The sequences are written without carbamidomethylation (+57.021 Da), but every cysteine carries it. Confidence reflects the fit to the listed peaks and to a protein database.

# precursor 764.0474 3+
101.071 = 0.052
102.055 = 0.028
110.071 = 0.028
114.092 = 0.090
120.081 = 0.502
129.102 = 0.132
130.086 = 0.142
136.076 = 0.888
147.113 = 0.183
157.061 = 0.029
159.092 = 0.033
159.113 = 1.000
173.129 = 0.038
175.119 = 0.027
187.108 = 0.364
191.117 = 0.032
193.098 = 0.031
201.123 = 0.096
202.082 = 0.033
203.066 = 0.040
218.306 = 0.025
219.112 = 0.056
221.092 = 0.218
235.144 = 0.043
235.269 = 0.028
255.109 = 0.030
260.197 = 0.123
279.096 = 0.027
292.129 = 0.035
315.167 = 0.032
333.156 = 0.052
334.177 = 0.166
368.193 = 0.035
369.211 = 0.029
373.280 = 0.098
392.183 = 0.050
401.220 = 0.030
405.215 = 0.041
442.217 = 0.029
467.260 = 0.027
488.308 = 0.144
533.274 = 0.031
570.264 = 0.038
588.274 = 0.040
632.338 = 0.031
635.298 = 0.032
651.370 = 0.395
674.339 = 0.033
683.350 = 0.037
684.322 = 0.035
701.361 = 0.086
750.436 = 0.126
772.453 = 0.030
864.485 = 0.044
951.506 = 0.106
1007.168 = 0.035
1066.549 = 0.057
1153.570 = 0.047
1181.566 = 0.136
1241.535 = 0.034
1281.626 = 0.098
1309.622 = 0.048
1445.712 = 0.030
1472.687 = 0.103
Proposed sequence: SVFANSLVYGAS(fo)DSNVYDLLK (very likely, 85%)
Mods: formylation on S12
Formula: C103H156N24O35
Calculated mass: 2289.1165 Da
Explained intensity: 84%
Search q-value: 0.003
From protein: Somatotropin (GH1, P01241)
Protein's organism: Homo sapiens
Marked peaks: a2 = 159.113 | Imm-Y = 136.076 | Imm-F = 120.081 | y5 = 651.370 | b2 = 187.108 | int(YG) = 221.092 | y1 = 147.113 | b3 = 334.177 | y4 = 488.308 | y1-NH3 = 130.086 | y10 = 1181.566 | y1-H2O = 129.102 | y6 = 750.436 | y2 = 260.197 | y8 = 951.506 | y13 = 1472.687 | y3 = 373.280 | int(SL) = 201.123 | b7-H2O = 701.361 | y9 = 1066.549 | int(FA) = 219.112 | int(FAN) = 333.156 | int(YDL) = 392.183 | y12 = 1309.622 | y7 = 864.485 | b4 = 405.215 | int(DS) = 203.066 | b6-H2O = 588.274 | int(SL-CO) = 173.129 | int(YGA) = 292.129 | int(NS) = 202.082 | int(FA-CO) = 191.117 | int(NSL) = 315.167 | int(YG-CO) = 193.098 | int(YD) = 279.096 | y8-H2O++ = 467.260

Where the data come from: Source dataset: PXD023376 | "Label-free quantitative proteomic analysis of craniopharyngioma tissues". The sample under study is from Homo sapiens. Sample conditions: material: tumor tissue; clinical group: adamantinomatous craniopharyngioma. The enzyme used for digestion was trypsin. Acquired on Q Exactive Plus with HCD.